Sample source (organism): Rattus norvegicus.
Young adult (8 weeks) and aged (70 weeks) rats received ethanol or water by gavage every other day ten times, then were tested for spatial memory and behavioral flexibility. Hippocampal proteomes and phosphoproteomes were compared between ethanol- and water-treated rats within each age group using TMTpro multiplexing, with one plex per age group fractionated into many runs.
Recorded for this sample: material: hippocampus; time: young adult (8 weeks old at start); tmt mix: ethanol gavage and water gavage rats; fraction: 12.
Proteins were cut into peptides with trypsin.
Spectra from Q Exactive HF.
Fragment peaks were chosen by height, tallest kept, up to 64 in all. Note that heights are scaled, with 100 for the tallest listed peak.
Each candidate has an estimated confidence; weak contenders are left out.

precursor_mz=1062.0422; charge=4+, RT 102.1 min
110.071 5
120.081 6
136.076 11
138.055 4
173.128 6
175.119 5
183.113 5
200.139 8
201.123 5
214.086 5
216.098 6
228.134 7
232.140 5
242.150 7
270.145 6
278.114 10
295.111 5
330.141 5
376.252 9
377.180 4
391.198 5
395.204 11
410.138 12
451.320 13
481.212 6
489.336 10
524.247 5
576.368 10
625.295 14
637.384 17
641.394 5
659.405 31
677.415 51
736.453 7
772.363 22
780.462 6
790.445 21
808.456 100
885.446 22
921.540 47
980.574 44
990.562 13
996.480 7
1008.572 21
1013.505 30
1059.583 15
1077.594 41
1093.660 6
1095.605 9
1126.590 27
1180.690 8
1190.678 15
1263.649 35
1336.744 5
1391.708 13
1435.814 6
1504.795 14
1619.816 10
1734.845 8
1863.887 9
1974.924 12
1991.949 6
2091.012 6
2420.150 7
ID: (+304.21)-ALSTMISSIQVYNLSQNVQEDDLQHLQLFTEYGR (firm, 99%)
Modified residues: a TMTpro tag on the N-terminus | Elemental formula: C180[13C]7H295N47[15N]2O61S | Calculated mass: 4244.1384 Da | Intensity explained: 88% | Observed mass: 4244.140 Da | Termini: one end was not made by the enzyme | Order not fixed by the main ion series: I9-Q10, Y12-L14, S15-N17
Annotation:
m/z 175.119: y(1)
m/z 232.140: y(2)
m/z 395.204: y(3)
m/z 524.247: y(4)
m/z 625.295: y(5)
m/z 772.363: y(6)
m/z 885.446: y(7)
m/z 1013.505: y(8)
m/z 1126.590: y(9)
m/z 1263.649: y(10)
m/z 1391.708: y(11)
m/z 1504.795: y(12)
m/z 1619.816: y(13)
m/z 1734.845: y(14)
m/z 1863.887: y(15)
m/z 1991.949: y(16)
m/z 996.480: y(16)^2
m/z 2091.012: y(17)
m/z 2420.150: y(20)
m/z 376.252: b(1)
m/z 489.336: b(2)
m/z 576.368: b(3)
m/z 677.415: b(4)
m/z 808.456: b(5)
m/z 921.540: b(6)
m/z 1008.572: b(7)
m/z 1095.605: b(8)
m/z 1336.744: b(10)
m/z 1435.814: b(11)
m/z 1974.924: y(16)-NH3
m/z 659.405: b(4)-H2O
m/z 790.445: b(5)-H2O
m/z 990.562: b(7)-H2O
m/z 1077.594: b(8)-H2O
m/z 1190.678: b(9)-H2O
m/z 780.462: a(5)
m/z 980.574: a(7)
m/z 173.128: internal LS-CO
m/z 183.113: internal LS-H2O
m/z 200.139: internal QV-CO
m/z 201.123: internal LS
m/z 216.098: internal SQ
m/z 228.134: internal QV
m/z 242.150: internal IQ
m/z 278.114: internal YN
m/z 330.141: internal SQN
m/z 377.180: internal VYN
m/z 391.198: internal QVY
m/z 110.071: imm(H)
m/z 120.081: imm(F)
m/z 136.076: imm(Y)